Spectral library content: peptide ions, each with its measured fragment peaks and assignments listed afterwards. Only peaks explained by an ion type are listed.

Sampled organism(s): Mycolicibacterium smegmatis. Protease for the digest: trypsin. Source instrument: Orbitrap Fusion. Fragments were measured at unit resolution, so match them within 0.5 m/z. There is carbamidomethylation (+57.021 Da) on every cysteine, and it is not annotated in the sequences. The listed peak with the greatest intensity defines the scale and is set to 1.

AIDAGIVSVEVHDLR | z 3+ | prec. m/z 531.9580
(157.10,1.00) <y1-H2O or a2>
(175.14,0.18) <y1>
(185.18,0.30) <b2>
(288.22,0.49) <y2>
(300.18,0.20) <b3>
(403.19,0.08) <y3>
(434.41,0.08) <y7++>
(477.88,0.16) <y8++>
(540.30,0.13) <y4>
(639.41,0.18) <y5>
(648.12,0.11) <y12++>
(768.44,0.15) <y6>
(867.47,0.14) <y7>
(954.51,0.63) <y8>
(1053.61,0.31) <y9>
Confidence in the match: confident, 99%

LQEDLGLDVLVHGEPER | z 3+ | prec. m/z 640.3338
(175.10,0.50) <y1>
(225.15,0.47) <b2-NH3>
(242.12,0.58) <b2>
(286.14,0.29) <y2-H2O>
(340.12,0.28) <y9-H2O+++ or y9-NH3+++>
(362.80,0.37) <y6++>
(401.34,0.32) <y3>
(412.33,0.29) <y7++>
(587.26,0.52) <y5>
(661.12,0.37) <y12++>
(717.51,0.43) <y13++>
(724.32,1.00) <y6>
(725.43,0.34) <y6 M+1>
(823.43,0.53) <y7>
(824.42,0.23) <y7 M+1>
(839.53,0.29) <y15++>
(936.47,0.47) <y8>
(1035.55,0.36) <y9>
(1150.61,0.46) <y10>
(1151.54,0.32) <y10 M+1>
Confidence in the match: confident, 99%

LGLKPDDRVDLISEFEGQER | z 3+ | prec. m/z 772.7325
(175.09,0.19) <y1>
(489.28,0.13) <y4>
(555.31,0.16) <b10++>
(659.30,0.18) <b12-H2O++>
(678.43,0.10) <y17+++>
(765.32,0.13) <y6>
(789.64,0.18) <y13++>
(847.10,0.50) <y14++>
(904.62,0.12) <y15++>
(952.94,1.00) <y16++>
(981.50,0.18) <y8>
(1207.60,0.11) <y10>
Confidence in the match: confident, 99%